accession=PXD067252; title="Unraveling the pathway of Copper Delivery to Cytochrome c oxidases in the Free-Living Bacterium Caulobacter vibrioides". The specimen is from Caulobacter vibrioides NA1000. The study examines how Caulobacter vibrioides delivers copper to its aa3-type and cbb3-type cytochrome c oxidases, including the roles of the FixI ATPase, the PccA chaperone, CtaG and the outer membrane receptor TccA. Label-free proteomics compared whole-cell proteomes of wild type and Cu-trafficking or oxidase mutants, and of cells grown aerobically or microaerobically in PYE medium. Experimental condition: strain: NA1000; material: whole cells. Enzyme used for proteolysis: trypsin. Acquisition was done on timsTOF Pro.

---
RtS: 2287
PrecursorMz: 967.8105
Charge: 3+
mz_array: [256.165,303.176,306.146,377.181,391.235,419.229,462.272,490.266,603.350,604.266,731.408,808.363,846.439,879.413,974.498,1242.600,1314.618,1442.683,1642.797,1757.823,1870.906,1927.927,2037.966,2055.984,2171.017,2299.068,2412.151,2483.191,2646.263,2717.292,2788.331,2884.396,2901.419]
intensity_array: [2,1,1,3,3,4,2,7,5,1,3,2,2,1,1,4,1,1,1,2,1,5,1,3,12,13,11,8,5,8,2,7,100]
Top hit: IAAYALQDQGLDTVQANHALGFADDQR [near certain, 99%]
Molecular formula: C125H193N37O43
Matched intensity: 95%
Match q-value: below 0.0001
Residues whose order the peaks leave open: T13-V14, A16-L20, G21-F22, A23-D25, Q26-R27
Peak annotations:
2901.419 precursor
2299.068 y21
2171.017 y20
2412.151 y22
2483.191 y23
2717.292 y25
490.266 b5
2646.263 y24
1927.927 y18
603.350 b6
419.229 b4
377.181 internal AAYA
2055.984 y19
391.235 a4
731.408 b7
1757.823 y16
256.165 b3
462.272 a5
2788.331 y26
846.439 b8
808.363 y7
303.176 y2
2037.966 y19-H2O
1642.797 y15
974.498 b9
1314.618 y12
879.413 y16++
306.146 internal AAY
1870.906 y17
1442.683 y13
604.266 y5